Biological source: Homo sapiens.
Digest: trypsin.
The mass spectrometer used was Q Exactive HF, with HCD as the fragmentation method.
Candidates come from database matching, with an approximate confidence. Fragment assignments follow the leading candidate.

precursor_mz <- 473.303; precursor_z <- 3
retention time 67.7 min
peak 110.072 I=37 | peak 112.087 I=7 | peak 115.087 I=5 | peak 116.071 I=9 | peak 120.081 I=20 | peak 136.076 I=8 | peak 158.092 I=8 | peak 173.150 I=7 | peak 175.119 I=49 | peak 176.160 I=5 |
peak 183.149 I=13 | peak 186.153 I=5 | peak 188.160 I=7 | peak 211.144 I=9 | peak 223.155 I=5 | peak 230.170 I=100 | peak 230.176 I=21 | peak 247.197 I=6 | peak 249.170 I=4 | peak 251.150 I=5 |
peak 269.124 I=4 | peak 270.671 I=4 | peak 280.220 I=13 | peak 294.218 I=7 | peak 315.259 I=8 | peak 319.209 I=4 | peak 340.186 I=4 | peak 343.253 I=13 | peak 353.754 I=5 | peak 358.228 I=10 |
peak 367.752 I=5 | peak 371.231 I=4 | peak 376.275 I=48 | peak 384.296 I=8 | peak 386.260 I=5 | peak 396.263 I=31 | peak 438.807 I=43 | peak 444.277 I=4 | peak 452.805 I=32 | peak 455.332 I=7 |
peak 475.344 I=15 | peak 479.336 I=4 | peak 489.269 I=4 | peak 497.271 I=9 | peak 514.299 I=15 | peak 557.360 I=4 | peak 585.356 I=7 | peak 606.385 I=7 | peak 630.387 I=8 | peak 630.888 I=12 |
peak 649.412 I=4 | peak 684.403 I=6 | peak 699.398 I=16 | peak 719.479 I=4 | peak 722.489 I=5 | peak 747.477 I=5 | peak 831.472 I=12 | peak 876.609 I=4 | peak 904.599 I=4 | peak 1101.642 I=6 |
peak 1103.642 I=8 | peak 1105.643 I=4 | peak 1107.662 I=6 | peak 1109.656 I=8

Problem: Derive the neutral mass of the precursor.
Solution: Taking the proton mass 1.00728 off the m/z and then multiplying by 3 gives 1416.887 Da.

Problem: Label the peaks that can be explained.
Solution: Imm-R-NH3 = 112.087; Imm-F = 120.081; y1-NH3 = 158.092; y1 = 175.119; whole tag = 230.170; b1(2+) = 294.218; int. PLE = 340.186; b2(2+) = 367.752; b3(2+) = 396.263; b4(2+) = 452.805; y4-NH3 = 497.271; y4 = 514.299; y6 = 684.403; y7 = 831.472; a4 = 876.609; b4 = 904.599

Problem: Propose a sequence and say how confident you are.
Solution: [TMT6plex]-K[TMT6plex]FGLPLER
Match probability: 99%

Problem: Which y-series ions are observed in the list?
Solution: y1, y4, y6 and y7.